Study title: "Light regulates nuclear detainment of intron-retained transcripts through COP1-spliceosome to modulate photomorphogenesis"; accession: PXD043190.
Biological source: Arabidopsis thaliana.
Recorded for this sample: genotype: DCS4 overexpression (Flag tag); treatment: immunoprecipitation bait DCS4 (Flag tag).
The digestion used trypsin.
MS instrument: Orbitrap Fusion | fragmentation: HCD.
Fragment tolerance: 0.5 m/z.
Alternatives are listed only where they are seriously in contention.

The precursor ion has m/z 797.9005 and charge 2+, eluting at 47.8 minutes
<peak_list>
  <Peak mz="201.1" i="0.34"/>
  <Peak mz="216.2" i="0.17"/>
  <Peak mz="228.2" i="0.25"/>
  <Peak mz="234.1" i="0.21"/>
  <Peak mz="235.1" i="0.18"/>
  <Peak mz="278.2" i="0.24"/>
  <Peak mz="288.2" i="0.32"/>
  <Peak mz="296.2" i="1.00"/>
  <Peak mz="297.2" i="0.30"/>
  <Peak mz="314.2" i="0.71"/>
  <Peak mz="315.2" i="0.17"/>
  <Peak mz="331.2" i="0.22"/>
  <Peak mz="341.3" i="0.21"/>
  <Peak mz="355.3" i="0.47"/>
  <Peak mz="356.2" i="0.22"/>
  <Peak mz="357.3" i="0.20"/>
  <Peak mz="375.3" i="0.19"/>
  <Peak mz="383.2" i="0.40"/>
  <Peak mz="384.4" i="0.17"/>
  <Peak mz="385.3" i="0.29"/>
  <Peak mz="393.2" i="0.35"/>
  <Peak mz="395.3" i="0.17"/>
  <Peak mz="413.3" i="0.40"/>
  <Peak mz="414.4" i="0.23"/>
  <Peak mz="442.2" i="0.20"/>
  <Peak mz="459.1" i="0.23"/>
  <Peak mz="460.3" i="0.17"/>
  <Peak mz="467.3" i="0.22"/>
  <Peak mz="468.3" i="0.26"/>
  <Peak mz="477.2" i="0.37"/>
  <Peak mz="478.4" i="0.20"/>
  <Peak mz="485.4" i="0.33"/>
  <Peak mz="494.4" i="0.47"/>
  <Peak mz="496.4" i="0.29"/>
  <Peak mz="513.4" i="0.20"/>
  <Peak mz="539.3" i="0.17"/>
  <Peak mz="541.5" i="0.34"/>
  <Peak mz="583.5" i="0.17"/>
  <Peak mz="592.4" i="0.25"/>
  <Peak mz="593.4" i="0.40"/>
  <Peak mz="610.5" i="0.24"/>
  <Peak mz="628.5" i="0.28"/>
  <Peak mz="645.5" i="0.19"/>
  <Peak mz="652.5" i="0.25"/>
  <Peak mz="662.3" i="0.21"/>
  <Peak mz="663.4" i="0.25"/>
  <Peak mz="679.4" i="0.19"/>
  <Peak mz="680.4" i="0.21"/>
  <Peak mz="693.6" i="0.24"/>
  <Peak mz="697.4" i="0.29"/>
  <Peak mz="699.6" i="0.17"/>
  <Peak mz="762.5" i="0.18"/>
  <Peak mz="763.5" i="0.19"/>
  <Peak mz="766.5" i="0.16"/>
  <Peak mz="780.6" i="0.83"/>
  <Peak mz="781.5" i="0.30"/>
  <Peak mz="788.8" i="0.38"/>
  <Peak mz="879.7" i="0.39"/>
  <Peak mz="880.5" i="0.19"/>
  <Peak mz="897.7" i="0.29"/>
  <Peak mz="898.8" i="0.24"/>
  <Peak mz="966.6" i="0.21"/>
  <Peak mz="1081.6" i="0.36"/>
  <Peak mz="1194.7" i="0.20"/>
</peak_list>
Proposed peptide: VTIVQSSTVYNDTPA
Confidence: secure, 99%
Mods: none | Formula: C69H111N17O26 | Calculated mass: 1593.7886 Da | Error: -1.4 ppm | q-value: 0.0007 | Precursor neutral mass: 1593.786 Da
Assignments: 296.2 = b3-18, 314.2 = b3, 413.3 = b4, 788.8 = precursor-18^2, 201.1 = b2, 541.5 = b5, 288.2 = y3, 697.4 = b7-18, 385.3 = a4, 628.5 = b6, 610.5 = b6-18, 662.3 = y6-18, 680.4 = y6, 513.4 = a5, 395.3 = b4-18